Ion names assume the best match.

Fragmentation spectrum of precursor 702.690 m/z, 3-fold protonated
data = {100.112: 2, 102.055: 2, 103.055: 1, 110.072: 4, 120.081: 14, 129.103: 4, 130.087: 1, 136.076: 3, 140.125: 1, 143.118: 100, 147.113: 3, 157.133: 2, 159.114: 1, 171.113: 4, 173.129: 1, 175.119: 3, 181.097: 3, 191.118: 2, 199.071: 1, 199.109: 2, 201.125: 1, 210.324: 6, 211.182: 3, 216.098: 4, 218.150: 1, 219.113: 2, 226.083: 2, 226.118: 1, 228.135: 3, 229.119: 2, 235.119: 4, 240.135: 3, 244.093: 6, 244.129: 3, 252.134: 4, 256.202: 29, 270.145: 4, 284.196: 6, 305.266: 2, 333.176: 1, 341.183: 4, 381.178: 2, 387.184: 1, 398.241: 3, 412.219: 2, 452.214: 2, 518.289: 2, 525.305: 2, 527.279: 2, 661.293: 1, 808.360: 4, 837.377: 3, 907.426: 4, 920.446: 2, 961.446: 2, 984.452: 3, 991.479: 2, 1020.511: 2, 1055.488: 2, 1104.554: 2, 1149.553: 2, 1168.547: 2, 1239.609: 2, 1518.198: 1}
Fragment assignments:
147.113,y1 +K
518.289,y4 +KNE
837.377,y7 +GM[Oxidation]D
984.452,y8 +F
1055.488,y9 +A
1168.547,y10 +L
1239.609,y11 +A
171.113,b1 +[Carbamidomethyl]-I
284.196,b2 +I
398.241,b3 +N
527.279,b4 +E
129.103,y1-H2O
130.087,y1-NH3
920.446,y8-CH4SO
991.479,y9-CH4SO
907.426,b17-NH3++
143.118,a1
256.202,a2
181.097,int. PT-H2O
191.118,int. AF-CO
199.109,int. PT
216.098,int. NE-CO
219.113,int. AF
226.083,int. NE-H2O
228.135,int. IN
244.093,int. NE
244.129,int. DK
252.134,int. PTA-H2O
270.145,int. PTA
341.183,int. PTAA
412.219,int. PTAAA
525.305,int. PTAAAL
102.055,Imm-E
120.081,Imm-F
Hits:
1. [Carbamidomethyl]-IINEPTAAALAFGM[Oxidation]DKNEK 90%
PTMs: carbamidomethylation on the N-terminus and oxidation on M14; Elemental formula: C91H148N24O31S; Theoretical neutral mass: 2105.0463 Da; Explained intensity: 78%; Protein: Chaperone protein DnaK (dnaK, Q0K757); Protein positions: 168-186; Organism: Cupriavidus necator; Measured neutral mass: 2105.048 Da; Residues whose order the peaks leave open: P5-A8, G13-D15, K16-E18

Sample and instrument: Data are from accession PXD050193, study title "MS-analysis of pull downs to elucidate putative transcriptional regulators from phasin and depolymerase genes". Sample origin: Cupriavidus necator H16. Protein cleavage by trypsin. The measurements were made on Q Exactive HF. Fragments with a clear isotope pattern were recalculated as singly charged ions.